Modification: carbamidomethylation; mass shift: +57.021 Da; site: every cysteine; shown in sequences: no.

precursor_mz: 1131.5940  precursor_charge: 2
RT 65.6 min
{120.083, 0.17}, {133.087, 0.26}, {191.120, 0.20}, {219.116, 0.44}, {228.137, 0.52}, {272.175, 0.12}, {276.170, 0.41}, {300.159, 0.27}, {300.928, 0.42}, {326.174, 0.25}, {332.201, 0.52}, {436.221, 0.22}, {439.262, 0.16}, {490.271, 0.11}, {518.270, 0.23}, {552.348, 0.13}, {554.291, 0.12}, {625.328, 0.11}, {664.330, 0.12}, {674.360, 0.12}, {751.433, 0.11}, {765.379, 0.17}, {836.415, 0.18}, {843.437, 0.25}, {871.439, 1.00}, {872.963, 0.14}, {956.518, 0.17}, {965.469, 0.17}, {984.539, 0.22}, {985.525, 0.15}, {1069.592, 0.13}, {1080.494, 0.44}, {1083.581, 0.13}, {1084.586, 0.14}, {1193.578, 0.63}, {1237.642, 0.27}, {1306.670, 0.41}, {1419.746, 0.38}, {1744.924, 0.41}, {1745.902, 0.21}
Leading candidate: AFLADPEVLILDEATSSVDTR
Posterior probability: 0.99
Precursor error: +13.6 ppm
Matched intensity: 61%
Backbone bonds with an ion: 13 of 20
Precursor neutral mass: 2261.173 Da
Matched peaks:
* 120.08 = immonium F
* 191.12 = a2
* 219.12 = b2
* 276.17 = y2
* 300.16 = int LAD
* 326.17 = int PEV
* 332.20 = b3
* 439.26 = int PEVL
* 490.27 = y4
* 518.27 = b5
* 552.35 = int PEVLI
* 664.33 = y6
* 765.38 = y7
* 836.42 = y8
* 843.44 = b8
* 872.96 = y16++
* 956.52 = b9
* 965.47 = y9
* 1069.59 = b10
* 1080.49 = y10
* 1193.58 = y11
* 1306.67 = y12
* 1419.75 = y13
* 1744.92 = y16

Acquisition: Proteolysis: trypsin. Data were collected with HCD fragmentation on Q Exactive HF-X.